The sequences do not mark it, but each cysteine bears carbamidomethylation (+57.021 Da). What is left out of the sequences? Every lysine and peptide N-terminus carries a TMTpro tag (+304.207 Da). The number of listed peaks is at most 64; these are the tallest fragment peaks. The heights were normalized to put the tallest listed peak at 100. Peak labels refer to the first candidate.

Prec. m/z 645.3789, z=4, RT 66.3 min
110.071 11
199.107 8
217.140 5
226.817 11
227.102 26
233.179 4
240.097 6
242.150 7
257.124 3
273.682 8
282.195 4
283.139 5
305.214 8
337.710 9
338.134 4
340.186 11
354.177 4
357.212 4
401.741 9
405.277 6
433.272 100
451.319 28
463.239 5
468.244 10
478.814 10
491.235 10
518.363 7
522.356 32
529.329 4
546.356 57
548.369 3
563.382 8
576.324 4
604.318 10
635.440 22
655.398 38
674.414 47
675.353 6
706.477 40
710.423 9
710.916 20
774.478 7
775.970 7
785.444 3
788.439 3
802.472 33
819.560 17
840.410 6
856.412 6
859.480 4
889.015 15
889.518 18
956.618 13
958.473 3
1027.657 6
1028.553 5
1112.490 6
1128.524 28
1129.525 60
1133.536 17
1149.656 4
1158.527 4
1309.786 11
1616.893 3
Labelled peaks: 110.071 is imm. H, 199.107 is internal-PE-CO, 227.102 is internal-PE, 242.150 is internal-LQ, 257.124 is internal-QQ, 283.139 is internal-PNA, 305.214 is tag ion, 340.186 is internal-PEI, 354.177 is internal-QQP, 405.277 is a1, 433.272 is b1, 451.319 is y1, 468.244 is internal-QPEI, 478.814 is y6++, 491.235 is internal-PNAAH, 518.363 is a2, 522.356 is y2, 529.329 is b2-NH3, 546.356 is b2, 604.318 is internal-PNAAHL, 635.440 is y3, 655.398 is y10++, 674.414 is b3, 706.477 is y4, 710.916 is y11-NH3++, 774.478 is a4, 775.970 is y12++, 785.444 is b4-NH3, 802.472 is b4, 819.560 is y5, 889.015 is y14++, 889.518 is y14++ isotope, 956.618 is y6, 1027.657 is y7, 1309.786 is y10
Candidates, best first:
1) QLQQPEIQPNAAHLALAK, 0.99
Modifications: only the fixed ones
Elemental formula: C103[13C]14H194N28[15N]4O32
Calculated mass: 2577.4888 Da
Precursor mass error: -0.9 ppm
Share of listed intensity explained: 73%
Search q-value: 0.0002
Precursor neutral mass: 2577.486 Da
Order taken from the database: P5-E6, I7-Q8, P9-A11

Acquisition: Digestion: trypsin. The instrument in this experiment was Orbitrap Fusion Lumos.